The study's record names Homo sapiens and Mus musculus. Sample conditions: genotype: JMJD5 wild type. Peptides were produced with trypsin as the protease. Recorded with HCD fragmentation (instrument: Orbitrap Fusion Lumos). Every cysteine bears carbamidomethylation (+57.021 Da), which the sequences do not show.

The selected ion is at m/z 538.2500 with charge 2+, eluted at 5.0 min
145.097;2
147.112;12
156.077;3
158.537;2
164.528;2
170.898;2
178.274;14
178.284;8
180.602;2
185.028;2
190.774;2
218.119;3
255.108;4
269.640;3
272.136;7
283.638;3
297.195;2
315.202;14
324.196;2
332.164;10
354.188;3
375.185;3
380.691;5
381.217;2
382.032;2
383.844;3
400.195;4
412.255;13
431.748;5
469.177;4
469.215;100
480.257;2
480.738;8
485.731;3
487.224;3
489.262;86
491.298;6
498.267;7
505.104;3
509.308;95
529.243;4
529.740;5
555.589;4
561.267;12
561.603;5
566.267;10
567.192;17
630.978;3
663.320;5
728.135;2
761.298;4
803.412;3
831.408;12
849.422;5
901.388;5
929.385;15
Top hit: DRQS[+79.9663]PPPAK - firm, 99%
Chemical formula: C42H71N14O17P
Intensity explained: 79%
Backbone bonds with an ion: 7 of 8
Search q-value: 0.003
From protein: Zinc finger CCCH domain-containing protein 18 (ZC3H18, Q86VM9)
Protein positions: 839-847
Taxon: Homo sapiens
Neutral mass: 1074.485 Da
Fragment annotation: y(1) at 147.112; b(2)-NH3 at 255.108; b(2) at 272.136; b(5)-H3PO4++ at 283.638; y(3)-H2O at 297.195; y(3) at 315.202; b(6)-H3PO4++ at 332.164; b(7)-H3PO4++ at 380.691; b(3) at 400.195; y(4) at 412.255; y(8)-H3PO4++ at 431.748; b(4)-H3PO4 at 469.215; y(8)++ at 480.738; p-H3PO4++ at 489.262; y(5) at 509.308; p-H2O++ at 529.243; p-NH3++ at 529.740; b(5)-H3PO4 at 566.267; b(4) at 567.192; b(6)-H3PO4 at 663.320; b(6) at 761.298; b(8)-H3PO4 at 831.408; a(8) at 901.388; b(8) at 929.385